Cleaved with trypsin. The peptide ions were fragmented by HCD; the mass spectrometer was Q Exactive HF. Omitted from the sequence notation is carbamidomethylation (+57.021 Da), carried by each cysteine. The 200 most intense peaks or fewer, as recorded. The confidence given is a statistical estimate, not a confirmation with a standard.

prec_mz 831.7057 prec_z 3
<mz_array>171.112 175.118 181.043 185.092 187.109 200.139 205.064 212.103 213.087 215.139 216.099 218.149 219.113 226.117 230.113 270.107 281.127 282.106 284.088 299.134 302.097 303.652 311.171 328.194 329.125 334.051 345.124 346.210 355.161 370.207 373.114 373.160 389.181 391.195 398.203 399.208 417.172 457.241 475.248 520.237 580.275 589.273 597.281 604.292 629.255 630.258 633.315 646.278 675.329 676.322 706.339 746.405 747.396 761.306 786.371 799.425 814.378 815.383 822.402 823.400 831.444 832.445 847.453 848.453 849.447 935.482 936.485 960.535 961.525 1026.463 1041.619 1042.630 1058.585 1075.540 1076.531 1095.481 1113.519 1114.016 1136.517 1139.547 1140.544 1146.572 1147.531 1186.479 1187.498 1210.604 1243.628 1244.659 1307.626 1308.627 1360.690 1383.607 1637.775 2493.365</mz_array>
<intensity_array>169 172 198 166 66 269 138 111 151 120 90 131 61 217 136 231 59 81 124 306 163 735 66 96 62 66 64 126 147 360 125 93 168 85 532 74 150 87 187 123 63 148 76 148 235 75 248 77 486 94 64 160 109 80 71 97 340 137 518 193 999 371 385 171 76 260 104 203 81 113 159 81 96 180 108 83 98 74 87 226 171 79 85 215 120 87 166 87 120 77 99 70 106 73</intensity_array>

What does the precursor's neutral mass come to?
Applying (m/z − 1.00728) × 3 yields 2492.095 Da.

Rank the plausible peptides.
SPNVPGDFPDCPAGM[+15.9949]LFAEEQAK
Probability correct: 0.99
Other contenders: n/a

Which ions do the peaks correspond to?
185.09 [b2], 200.14 [y2-H2O], 218.15 [y2], 226.12 [internal PAG], 270.11 [internal PGD], 281.13 [b3-H2O], 282.11 [b3-NH3], 299.13 [b3], 311.17 [internal PNV], 329.13 [internal CPA], 346.21 [y3], 370.21 [a4], 373.11 [internal PDC], 398.20 [b4], 399.21 [b4 13C], 457.24 [y4-H2O], 475.25 [y4], 580.28 [internal PNVPGD], 597.28 [y11-NH3^2], 604.29 [y5], 629.26 [internal PGDFPD], 630.26 [internal PGDFPD 13C], 675.33 [y6], 814.38 [b8], 815.38 [b8 13C], 822.40 [y7], 823.40 [y7 13C], 935.48 [y8], 936.49 [y8 13C], 1075.54 [y10-CH4SO], 1139.55 [y10], 1140.54 [y10 13C], 1146.57 [y11-CH4SO], 1186.48 [b11], 1243.63 [y12-CH4SO], 1307.63 [y12], 1308.63 [y12 13C]

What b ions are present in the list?
b2, b3, b4, b8 and b11.